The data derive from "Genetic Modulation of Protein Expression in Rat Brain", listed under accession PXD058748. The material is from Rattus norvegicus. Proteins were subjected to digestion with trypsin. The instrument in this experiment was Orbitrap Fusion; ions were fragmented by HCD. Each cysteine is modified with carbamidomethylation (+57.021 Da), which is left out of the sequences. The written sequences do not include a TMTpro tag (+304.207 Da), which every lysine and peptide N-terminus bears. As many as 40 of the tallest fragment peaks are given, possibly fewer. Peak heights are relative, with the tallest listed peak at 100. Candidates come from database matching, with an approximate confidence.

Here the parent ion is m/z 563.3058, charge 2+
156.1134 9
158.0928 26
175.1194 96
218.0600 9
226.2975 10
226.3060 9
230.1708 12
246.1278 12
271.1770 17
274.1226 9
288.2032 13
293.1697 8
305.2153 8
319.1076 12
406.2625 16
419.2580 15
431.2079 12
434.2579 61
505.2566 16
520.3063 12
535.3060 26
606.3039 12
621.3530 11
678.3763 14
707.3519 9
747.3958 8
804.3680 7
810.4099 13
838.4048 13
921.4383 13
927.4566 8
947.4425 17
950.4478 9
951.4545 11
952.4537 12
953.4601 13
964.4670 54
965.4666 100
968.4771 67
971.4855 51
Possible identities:
* NTTGCLR, 99%
PTMs: only the fixed ones
Formula: C39[13C]7H81N13[15N]2O15S
Calculated monoisotopic mass: 1124.5933 Da
Precursor mass error: +3.3 ppm
Share of listed intensity explained: 35%
Bonds covered: 6 of 6
Interpreted peaks:
156.1134 9 ?
158.0928 26 y1-17
175.1194 96 y1
218.0600 9 ?
226.2975 10 ?
226.3060 9 ?
230.1708 12 ?
246.1278 12 ?
271.1770 17 y2-17
274.1226 9 ?
288.2032 13 y2
293.1697 8 ?
305.2153 8 whole tag
319.1076 12 int. TGC
406.2625 16 ?
419.2580 15 b1
431.2079 12 y3-17
434.2579 61 ?
505.2566 16 y4
520.3063 12 b2
535.3060 26 ?
606.3039 12 y5
621.3530 11 b3
678.3763 14 b4
707.3519 9 y6
747.3958 8 ?
804.3680 7 ?
810.4099 13 a5
838.4048 13 b5
921.4383 13 ?
927.4566 8 ?
947.4425 17 ?
950.4478 9 ?
951.4545 11 ?
952.4537 12 ?
953.4601 13 ?
964.4670 54 ?
965.4666 100 ?
968.4771 67 ?
971.4855 51 ?